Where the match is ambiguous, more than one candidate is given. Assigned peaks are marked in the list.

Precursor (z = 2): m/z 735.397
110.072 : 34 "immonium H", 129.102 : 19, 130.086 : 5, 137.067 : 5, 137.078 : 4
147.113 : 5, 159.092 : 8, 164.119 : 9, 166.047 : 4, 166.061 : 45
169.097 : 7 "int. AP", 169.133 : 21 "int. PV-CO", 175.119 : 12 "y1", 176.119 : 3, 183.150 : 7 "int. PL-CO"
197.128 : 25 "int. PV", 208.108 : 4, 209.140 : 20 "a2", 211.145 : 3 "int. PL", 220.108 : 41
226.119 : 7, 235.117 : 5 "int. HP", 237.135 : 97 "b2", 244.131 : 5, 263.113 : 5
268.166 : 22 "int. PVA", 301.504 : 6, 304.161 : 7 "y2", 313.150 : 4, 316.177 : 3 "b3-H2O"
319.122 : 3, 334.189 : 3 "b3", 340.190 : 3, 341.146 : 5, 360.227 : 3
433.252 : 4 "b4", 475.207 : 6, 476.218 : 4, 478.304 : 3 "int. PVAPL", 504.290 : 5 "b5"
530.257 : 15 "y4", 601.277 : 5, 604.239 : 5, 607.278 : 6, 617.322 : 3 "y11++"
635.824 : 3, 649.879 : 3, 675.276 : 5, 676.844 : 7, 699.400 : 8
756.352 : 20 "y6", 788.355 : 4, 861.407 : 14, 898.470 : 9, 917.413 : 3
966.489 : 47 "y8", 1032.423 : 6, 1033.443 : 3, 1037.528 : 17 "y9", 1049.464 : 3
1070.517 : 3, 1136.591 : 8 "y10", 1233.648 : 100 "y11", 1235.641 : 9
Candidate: VHPVAPLPEPEER
P(correct): 0.90
PTMs: none
Molecular formula: C66H104N18O20
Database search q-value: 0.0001
Observed mass: 1468.779 Da
Order not shown by the fragments: V1-H2, P6-L7, P8-E9, P10-E11

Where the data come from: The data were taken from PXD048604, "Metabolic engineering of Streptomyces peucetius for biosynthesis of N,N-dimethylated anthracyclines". The sample originates from Streptomyces peucetius subsp. caesius. Protease for the digest: trypsin. The fragmentation method was HCD, and the measurements were made on Q Exactive HF.